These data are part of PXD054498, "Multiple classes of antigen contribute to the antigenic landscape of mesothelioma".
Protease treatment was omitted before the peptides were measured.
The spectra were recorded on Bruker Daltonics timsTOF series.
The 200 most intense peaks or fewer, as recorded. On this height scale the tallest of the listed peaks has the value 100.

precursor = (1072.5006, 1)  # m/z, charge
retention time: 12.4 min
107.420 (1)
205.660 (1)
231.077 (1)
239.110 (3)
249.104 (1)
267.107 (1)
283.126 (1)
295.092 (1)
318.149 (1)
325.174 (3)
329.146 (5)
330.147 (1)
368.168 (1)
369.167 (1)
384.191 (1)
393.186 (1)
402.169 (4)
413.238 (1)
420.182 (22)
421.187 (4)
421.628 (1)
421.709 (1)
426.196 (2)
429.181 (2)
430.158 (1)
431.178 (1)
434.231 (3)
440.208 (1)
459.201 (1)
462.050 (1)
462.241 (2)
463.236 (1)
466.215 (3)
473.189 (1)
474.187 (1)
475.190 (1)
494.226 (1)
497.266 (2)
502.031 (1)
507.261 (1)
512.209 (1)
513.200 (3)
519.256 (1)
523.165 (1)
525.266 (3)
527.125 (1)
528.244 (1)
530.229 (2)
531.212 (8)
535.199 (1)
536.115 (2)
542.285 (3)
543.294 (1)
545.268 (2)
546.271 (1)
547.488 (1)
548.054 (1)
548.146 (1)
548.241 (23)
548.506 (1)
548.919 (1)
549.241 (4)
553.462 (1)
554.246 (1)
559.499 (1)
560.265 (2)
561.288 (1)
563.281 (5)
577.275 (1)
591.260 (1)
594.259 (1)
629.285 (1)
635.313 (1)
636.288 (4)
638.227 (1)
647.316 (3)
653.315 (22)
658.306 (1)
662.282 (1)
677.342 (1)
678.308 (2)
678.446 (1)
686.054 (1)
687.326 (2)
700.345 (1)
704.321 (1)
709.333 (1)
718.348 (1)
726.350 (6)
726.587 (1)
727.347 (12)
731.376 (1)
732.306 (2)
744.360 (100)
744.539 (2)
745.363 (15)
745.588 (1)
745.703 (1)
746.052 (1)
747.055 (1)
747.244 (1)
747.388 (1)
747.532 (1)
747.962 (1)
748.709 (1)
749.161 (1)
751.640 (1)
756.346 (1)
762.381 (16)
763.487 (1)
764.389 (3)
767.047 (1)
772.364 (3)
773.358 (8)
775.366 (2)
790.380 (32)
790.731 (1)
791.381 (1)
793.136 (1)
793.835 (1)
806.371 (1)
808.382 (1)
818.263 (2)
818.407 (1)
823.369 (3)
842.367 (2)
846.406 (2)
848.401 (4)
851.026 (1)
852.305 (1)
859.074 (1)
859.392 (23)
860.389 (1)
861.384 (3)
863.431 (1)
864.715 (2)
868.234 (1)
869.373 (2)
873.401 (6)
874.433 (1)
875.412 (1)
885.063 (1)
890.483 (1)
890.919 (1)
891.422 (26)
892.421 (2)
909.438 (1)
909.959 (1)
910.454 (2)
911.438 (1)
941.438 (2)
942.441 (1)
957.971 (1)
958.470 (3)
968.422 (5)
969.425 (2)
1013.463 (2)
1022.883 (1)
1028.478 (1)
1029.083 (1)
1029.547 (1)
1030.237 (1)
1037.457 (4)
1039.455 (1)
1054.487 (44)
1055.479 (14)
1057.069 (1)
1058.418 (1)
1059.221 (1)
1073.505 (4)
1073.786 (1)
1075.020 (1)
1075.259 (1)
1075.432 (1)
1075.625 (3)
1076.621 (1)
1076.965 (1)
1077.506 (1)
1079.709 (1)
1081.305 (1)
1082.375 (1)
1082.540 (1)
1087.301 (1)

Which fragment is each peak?
239.110 [internal-HT], 283.126 [y2], 329.146 [b3], 330.147 [b3 13C], 402.169 [y3-H2O], 420.182 [y3], 421.187 [y3 13C], 426.196 [b4], 440.208 [internal-DPVQ], 462.241 [internal-PVQH], 463.236 [internal-PVQH 13C], 497.266 [a5], 507.261 [b5-H2O], 525.266 [b5], 530.229 [y4-H2O], 531.212 [y4-NH3], 548.241 [y4], 549.241 [y4 13C], 629.285 [y5-H2O], 635.313 [b6-H2O], 636.288 [b6-NH3], 647.316 [y5], 653.315 [b6], 726.350 [y6-H2O], 727.347 [y6-NH3], 744.360 [y6], 745.363 [y6 13C], 762.381 [a7], 772.364 [b7-H2O], 773.358 [b7-NH3], 790.380 [b7], 791.381 [b7 13C], 842.367 [y7-NH3], 859.392 [y7], 860.389 [y7 13C], 863.431 [a8], 873.401 [b8-H2O], 891.422 [b8], 892.421 [b8 13C], 941.438 [y8-NH3], 942.441 [y8-NH3 13C], 958.470 [y8], 1054.487 [precursor-H2O], 1055.479 [precursor-H2O 13C]

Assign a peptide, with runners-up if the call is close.
1. NVDPVQHTY, very high, 99%

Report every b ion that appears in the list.
b3, b4, b5, b6, b7 and b8.